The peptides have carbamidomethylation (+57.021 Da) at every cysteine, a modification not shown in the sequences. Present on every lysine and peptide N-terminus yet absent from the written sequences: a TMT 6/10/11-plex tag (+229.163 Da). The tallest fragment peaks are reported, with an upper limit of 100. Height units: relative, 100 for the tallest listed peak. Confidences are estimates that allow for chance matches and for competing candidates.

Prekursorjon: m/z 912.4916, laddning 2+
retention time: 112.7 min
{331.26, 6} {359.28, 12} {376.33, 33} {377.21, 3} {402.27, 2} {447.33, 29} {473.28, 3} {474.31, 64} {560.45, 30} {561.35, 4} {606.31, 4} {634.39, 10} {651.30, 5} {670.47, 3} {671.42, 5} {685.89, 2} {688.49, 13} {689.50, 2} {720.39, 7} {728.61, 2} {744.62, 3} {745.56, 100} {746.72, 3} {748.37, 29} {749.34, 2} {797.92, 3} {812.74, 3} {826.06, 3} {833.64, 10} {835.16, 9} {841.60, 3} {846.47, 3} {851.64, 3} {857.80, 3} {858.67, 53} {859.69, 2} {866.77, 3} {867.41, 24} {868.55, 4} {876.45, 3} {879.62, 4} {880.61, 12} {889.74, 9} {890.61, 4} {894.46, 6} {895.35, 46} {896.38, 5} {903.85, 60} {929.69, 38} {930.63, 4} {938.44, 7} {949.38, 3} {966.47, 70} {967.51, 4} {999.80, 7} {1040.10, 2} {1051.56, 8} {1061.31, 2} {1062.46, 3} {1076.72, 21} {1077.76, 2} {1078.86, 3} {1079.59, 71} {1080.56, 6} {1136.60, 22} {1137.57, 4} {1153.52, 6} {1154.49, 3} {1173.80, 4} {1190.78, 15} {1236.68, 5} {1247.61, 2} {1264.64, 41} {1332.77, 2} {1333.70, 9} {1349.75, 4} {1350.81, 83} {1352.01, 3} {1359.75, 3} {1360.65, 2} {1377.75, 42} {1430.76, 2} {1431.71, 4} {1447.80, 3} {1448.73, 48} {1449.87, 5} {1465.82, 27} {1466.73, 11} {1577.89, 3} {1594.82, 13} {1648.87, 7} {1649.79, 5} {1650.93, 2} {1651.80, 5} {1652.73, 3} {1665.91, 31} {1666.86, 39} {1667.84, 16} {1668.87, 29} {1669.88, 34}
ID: EDCNFALGQLAK (0.99)
Formula: C74[13C]8H132N18[15N]2O24S; Calculated monoisotopic mass: 1822.9653 Da; Mass error: +1.8 ppm; Explained intensity: 78%; Backbone bonds with an ion: 11 of 11; Protein's organism: Homo sapiens; Measured neutral mass: 1822.969 Da
Identified fragments: [(745.56, "y5"), (1350.81, "y10"), (1079.59, "b7"), (966.47, "b6"), (474.31, "b2"), (903.85, "p-H2O^2"), (858.67, "y6"), (1448.73, "b11"), (895.35, "b5"), (1377.75, "b10"), (1264.64, "b9"), (929.69, "y7"), (376.33, "y1"), (560.45, "y3"), (447.33, "y2"), (748.37, "b4"), (1465.82, "y11"), (867.41, "a5"), (1136.60, "b8"), (1076.72, "y8"), (1190.78, "y9"), (688.49, "y4"), (359.28, "b1"), (1466.73, "y11 iso1"), (634.39, "b3"), (1333.70, "y10-NH3"), (1051.56, "a7"), (720.39, "a4"), (938.44, "a6"), (1080.56, "b7 iso1"), (331.26, "a1"), (1236.68, "a9"), (1449.87, "b11 iso1"), (896.38, "b5 iso1"), (671.42, "y4-NH3"), (1349.75, "a10"), (561.35, "y3 iso1"), (1173.80, "y9-NH3"), (1137.57, "b8 iso1"), (1431.71, "b11-NH3"), (967.51, "b6 iso1"), (930.63, "y7 iso1"), (606.31, "a3"), (1447.80, "y11-H2O"), (377.21, "y1 iso1"), (1062.46, "b7-NH3"), (670.47, "y4-H2O"), (746.72, "y5 iso1"), (949.38, "b6-NH3"), (841.60, "y6-NH3"), (1359.75, "b10-H2O"), (1332.77, "y10-H2O"), (1077.76, "y8 iso1"), (749.34, "b4 iso1"), (689.50, "y4 iso1"), (1247.61, "b9-NH3"), (859.69, "y6 iso1"), (1430.76, "b11-H2O")]

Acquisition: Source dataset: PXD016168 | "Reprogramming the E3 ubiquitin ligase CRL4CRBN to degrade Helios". Sample organism: Homo sapiens. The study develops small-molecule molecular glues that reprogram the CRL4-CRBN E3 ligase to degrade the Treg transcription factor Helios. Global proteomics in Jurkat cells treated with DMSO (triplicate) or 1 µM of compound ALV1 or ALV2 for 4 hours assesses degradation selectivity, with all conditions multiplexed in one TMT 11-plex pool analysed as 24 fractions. Recorded for this sample: run type: fraction series; strain: Jurkat; material: cells; health: T-cell acute lymphoblastic leukemia cell line; time: 4 hours; tmt channels: vehicle (DMSO) x3, ALV1 1 µM, ALV2 1 µM; fraction: 8. Digestion of the proteins employed trypsin. Mass spectrometer: Orbitrap Fusion Lumos. Fragmentation method: CID. Expect fragment mass errors of up to 0.5 m/z.